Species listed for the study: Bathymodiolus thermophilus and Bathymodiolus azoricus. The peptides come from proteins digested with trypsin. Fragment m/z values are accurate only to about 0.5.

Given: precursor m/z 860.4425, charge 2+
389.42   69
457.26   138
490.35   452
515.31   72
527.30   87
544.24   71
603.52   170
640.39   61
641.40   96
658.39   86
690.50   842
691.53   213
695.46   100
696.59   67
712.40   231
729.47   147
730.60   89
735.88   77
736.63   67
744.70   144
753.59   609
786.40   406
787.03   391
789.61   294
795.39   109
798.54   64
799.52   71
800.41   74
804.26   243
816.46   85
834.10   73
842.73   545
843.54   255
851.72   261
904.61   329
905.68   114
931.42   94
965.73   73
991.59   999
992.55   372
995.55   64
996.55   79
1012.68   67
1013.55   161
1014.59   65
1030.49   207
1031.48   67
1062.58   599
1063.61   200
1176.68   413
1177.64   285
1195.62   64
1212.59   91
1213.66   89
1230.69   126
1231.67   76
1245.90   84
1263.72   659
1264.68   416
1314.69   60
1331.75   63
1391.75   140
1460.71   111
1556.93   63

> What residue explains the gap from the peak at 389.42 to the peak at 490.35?
gap=100.93; residue=threonine (T); residue mass=101.05

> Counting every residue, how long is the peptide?
The peptide is 16 residues long.

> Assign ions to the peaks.
y3 at 389.42; b4 at 457.26; y4 at 490.35; b5-NH3 at 527.30; b5 at 544.24; y5 at 603.52; b6-H2O at 640.39; b6-NH3 at 641.40; b6 at 658.39; y6 at 690.50; y6 M+1 at 691.53; b7-NH3 at 712.40; b7 at 729.47; b7 M+1 at 730.60; y14(2+) at 753.59; y7 at 789.61; b8-H2O at 798.54; b8-NH3 at 799.52; y15(2+) at 804.26; b8 at 816.46; precursor-H2O(2+) at 851.72; y8 at 904.61; y8 M+1 at 905.68; b9 at 931.42; y9 at 991.59; y9 M+1 at 992.55; b10-H2O at 1012.68; b10-NH3 at 1013.55; b10-NH3 M+1 at 1014.59; b10 at 1030.49; b10 M+1 at 1031.48; y10 at 1062.58; y10 M+1 at 1063.61; y11 at 1176.68; y11 M+1 at 1177.64; b12-H2O at 1212.59; b12 at 1230.69; b12 M+1 at 1231.67; y12 at 1263.72; y12 M+1 at 1264.68; b13-NH3 at 1314.69; b13 at 1331.75; y13 at 1391.75; b14 at 1460.71; b15-NH3 at 1556.93

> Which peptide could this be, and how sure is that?
ITNQSNASDVSITEIK
Probability: 99%